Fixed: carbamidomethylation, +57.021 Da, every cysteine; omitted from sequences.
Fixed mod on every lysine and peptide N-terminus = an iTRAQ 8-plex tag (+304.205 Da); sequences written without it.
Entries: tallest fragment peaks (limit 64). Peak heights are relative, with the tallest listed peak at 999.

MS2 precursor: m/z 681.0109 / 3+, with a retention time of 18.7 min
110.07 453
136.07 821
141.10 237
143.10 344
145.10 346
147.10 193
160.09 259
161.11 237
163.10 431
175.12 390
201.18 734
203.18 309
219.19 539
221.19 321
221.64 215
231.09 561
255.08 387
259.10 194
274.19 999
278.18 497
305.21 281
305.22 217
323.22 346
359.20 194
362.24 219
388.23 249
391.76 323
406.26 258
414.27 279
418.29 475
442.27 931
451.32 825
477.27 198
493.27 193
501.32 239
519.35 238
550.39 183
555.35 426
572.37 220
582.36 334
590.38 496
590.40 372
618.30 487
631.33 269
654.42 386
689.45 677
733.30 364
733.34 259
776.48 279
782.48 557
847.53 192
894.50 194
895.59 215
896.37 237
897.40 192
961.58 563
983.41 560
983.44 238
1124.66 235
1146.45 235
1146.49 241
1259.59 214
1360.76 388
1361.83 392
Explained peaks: H immonium (110.07), Y immonium (136.07), y_1 (175.12), b_1(2+) (221.64), y_2 (274.19), b_2(2+) (278.18), a_1 (414.27), b_1 (442.27), b_2 (555.35), y_6 (618.30), b_3 (654.42), y_7 (733.30), b_4 (782.48), y_8 (896.37), y_9 (983.41), y_10 (1146.45)
Leading candidate: HIVQIYSYN(deam)GGDDVR (confidence 0.85) / anything else (confidence 0.15)
Precursor error: -5.4 ppm | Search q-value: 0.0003

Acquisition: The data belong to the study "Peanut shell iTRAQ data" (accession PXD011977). The analysed material came from Arachis hypogaea. Experimental condition: run type: fraction series; material: shell; extract: high-pH reversed-phase peptide fraction; itraq channels: mixed treatment conditions. Protease for the digest: trypsin. Instrument = TripleTOF 5600.